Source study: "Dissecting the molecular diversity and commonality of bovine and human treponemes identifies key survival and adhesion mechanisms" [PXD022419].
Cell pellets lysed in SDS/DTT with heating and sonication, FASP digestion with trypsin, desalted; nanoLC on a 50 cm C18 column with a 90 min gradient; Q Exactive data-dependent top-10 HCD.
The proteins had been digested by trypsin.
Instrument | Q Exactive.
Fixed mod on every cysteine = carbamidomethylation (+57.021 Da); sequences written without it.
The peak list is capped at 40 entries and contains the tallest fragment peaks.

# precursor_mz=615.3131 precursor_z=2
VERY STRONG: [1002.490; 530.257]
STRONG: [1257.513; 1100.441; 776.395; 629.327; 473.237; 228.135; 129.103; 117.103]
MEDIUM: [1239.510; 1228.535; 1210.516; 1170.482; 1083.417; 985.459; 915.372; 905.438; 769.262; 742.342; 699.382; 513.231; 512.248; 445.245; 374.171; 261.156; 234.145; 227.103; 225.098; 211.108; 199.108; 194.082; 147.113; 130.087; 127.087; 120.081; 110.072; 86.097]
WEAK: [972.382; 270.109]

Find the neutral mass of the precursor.
Applying (m/z − 1.00728) × 2 yields 1228.612 Da.

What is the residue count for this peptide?
The peptide is 11 residues long.

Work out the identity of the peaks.
* 147.11 = y1 +K
* 261.16 = y2 +N
* 473.24 = y4 +PD
* 530.26 = y5 +G
* 629.33 = y6 +V
* 776.40 = y7 +F
* 905.44 = y8 +E
* 1002.49 = y9 +P
* 228.14 = b2 +VQ
* 129.10 = y1-18
* 130.09 = y1-17
* 512.25 = y5-18
* 513.23 = y5-17
* 985.46 = y9-17
* 211.11 = b2-17
* 199.11 = int. PE-28
* 227.10 = int. PE
* 270.11 = int. GPD
* 374.17 = int. PEF
* 120.08 = F immonium

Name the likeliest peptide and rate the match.
VQPEFVGPDNK
Probability correct: 99%
Lower-ranked matches: none found

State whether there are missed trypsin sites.
There are none.

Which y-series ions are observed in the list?
y1, y2, y4, y5, y6, y7, y8 and y9.

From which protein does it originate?
Uncharacterized protein (FUT82_08670, A0AAE6ITW4, Treponema phagedenis), residues 37 to 47 (shared; other genes: 1).